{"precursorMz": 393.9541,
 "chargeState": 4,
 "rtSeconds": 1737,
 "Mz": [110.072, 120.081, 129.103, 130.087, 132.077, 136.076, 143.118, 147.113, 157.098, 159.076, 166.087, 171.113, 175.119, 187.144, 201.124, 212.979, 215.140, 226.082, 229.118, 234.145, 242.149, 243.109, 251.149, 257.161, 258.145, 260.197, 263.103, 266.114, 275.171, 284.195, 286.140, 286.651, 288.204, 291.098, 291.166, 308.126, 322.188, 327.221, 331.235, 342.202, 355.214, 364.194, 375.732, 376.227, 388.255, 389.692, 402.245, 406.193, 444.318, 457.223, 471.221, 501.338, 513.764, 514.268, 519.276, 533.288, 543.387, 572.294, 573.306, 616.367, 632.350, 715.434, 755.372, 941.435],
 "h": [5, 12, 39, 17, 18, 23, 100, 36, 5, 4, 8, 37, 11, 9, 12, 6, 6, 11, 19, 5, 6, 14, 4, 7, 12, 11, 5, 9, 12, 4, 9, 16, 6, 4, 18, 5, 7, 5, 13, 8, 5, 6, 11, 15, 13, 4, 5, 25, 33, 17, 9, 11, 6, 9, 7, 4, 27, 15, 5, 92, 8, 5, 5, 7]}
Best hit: ADKKGDYYIIN(deam)GSK - 0.99
PTMs: deamidation on N11 | Theoretical neutral mass: 1571.7831 Da | Mass error: +2.6 ppm | Intensity explained: 22% | Bond coverage: 7 of 13 | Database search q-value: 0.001 | Observed mass: 1571.787 Da | Order not fixed by the main ion series: A1-Y7
Annotated peaks: y1-18 129.103, y1 147.113, y4 406.193, immonium Y 136.076, y3 291.166, y1-17 130.087, b8^2+ 471.221, b8 941.435, y5 519.276, y2 234.145, a2 159.076, b7^2+ 389.692

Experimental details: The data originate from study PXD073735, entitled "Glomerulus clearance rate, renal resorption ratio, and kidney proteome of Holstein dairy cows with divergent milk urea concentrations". This sample is of Bos taurus origin. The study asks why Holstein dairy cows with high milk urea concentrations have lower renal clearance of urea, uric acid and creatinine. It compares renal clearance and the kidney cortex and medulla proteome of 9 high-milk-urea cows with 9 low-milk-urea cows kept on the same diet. Sample details: strain: German Holstein; material: kidney cortex and medulla; medium: total mixed ration, 15% crude protein. The peptides come from proteins digested with trypsin. Mass spectrometer used: Q Exactive HF.